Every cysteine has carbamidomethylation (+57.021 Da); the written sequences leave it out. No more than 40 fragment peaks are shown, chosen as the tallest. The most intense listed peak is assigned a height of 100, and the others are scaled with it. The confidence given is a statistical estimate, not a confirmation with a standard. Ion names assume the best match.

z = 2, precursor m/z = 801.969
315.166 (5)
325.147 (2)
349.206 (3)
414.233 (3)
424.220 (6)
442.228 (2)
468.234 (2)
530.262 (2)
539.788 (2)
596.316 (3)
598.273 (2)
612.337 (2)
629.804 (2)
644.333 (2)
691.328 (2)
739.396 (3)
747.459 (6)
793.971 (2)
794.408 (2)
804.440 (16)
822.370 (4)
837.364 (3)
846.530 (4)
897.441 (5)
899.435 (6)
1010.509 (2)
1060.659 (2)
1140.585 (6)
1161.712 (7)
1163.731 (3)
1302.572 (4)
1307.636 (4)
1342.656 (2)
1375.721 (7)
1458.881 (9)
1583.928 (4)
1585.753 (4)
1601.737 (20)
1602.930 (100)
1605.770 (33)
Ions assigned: 349.21 y3, 747.46 y7, 846.53 y8, 1060.66 y9, 1161.71 y10, 1458.88 y13, 442.23 b5, 325.15 b4-H2O, 424.22 b5-H2O, 739.40 b7-H2O, 414.23 a5, 1602.93 p
Proposed peptides:
* SGPTVTK(hib)VVTVVTTK | possible
Observed mass: 1601.923 Da

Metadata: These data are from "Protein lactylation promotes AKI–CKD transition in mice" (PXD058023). Organism of origin: Mus musculus. Sample details: material: kidney. Digest: trypsin. Instrument | timsTOF Pro. Where isotope peaks gave a fragment's charge, it was converted to its singly charged m/z.